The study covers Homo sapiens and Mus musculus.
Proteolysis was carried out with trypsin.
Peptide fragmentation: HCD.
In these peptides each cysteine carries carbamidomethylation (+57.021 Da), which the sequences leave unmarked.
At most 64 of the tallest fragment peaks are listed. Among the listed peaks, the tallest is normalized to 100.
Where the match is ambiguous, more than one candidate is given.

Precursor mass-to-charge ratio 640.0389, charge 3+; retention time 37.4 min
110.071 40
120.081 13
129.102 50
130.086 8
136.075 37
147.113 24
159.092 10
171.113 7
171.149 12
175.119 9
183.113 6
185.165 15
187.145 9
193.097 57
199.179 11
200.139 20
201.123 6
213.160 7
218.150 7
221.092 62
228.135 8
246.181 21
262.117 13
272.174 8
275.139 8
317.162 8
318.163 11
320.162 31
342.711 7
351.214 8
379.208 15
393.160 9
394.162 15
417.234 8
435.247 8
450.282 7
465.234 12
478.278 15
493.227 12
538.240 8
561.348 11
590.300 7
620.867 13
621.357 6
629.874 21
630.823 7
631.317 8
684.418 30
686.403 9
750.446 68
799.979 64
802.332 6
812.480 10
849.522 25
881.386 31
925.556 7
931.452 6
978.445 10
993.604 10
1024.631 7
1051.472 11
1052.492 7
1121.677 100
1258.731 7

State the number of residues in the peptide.
The peptide has 18 residues.

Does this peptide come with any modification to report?
Nope.

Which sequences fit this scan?
GYVVGAIHPVIQPVGQRK (0.99)

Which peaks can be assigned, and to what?
| m/z | ion |
|---|---|
| 1121.677 | y10+ |
| 750.446 | y14++ |
| 799.979 | y15++ |
| 221.092 | b2+ |
| 193.097 | a2+ |
| 129.102 | y1-H2O+ |
| 110.071 | imm(H) |
| 136.075 | imm(Y) |
| 320.162 | b3+ |
| 684.418 | y6+ |
| 849.522 | y16++ |
| 147.113 | y1+ |
| 629.874 | y11++ |
| 379.208 | internal-GAIH |
| 185.165 | internal-VI-CO |
| 561.348 | y10++ |
| 812.480 | y7+ |
| 130.086 | y1-NH3+ |
| 228.135 | internal-VGA |
| 342.711 | y6++ |
| 1258.731 | y11+ |
| 925.556 | y8+ |
| 1024.631 | y9+ |
| 213.160 | internal-VI |
| 621.357 | y11-NH3++ |

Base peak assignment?
The peak at m/z 1121.677 is y10+: the last 10 residues (PVIQPVGQRK), charge 1+.

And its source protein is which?
Raftlin-2 (Rftn2, Q8CHX7, Mus musculus), residues 73 to 90.